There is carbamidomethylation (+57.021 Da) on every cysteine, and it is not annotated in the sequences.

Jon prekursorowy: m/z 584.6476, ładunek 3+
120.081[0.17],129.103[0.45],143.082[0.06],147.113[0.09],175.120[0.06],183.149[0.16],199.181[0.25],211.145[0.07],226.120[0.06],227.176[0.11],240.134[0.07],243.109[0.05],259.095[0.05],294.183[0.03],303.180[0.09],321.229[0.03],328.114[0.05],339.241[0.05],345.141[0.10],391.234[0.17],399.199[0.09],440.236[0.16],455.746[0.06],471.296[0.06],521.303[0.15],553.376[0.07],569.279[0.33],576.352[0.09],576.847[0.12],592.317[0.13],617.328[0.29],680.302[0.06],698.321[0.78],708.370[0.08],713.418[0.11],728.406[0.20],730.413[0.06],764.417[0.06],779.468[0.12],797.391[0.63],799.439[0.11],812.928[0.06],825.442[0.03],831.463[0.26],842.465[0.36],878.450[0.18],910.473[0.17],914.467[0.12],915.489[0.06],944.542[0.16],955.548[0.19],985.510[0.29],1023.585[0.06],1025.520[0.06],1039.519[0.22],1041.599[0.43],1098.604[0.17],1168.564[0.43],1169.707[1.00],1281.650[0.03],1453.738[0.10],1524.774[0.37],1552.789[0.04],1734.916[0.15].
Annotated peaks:
m/z 175.120: y1 +R
m/z 303.180: y2 +Q
m/z 440.236: y3 +H
m/z 569.279: y4 +E
m/z 698.321: y5 +E
m/z 797.391: y6 +V
m/z 399.199: y6++
m/z 910.473: y7 +L
m/z 455.746: y7++
m/z 1039.519: y8 +E
m/z 1168.564: y9 +E
m/z 1281.650: y10 +I
m/z 1453.738: y12 +TA
m/z 1524.774: y13 +A
m/z 471.296: b5
m/z 713.418: b7 +IE
m/z 842.465: b8 +E
m/z 955.548: b9 +L
m/z 680.302: y5-H2O
m/z 211.145: b2-NH3
m/z 825.442: b8-NH3
m/z 259.095: internal EE
Hits:
- KVATAIEELVEEHQR, 99%
Modified residues: none
Theoretical neutral mass: 1750.9214 Da
Intensity explained: 41%
Cleavages seen: 12 of 14
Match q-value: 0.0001
Protein match: Transmembrane protein 68 isoform X1 (LOC113494290, A0A7E5VJ55)
Neutral mass: 1750.921 Da

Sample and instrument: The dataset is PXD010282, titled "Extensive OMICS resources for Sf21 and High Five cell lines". The study covers Spodoptera frugiperda and Trichoplusia ni. The sample: strain: High Five; material: cells; extract: tryptic peptides, high pH reversed-phase prefractionated; method: MaxQuant Andromeda peak list, HCD FTMS. The digestion used trypsin. Note that fragments of known charge are reported as if singly charged.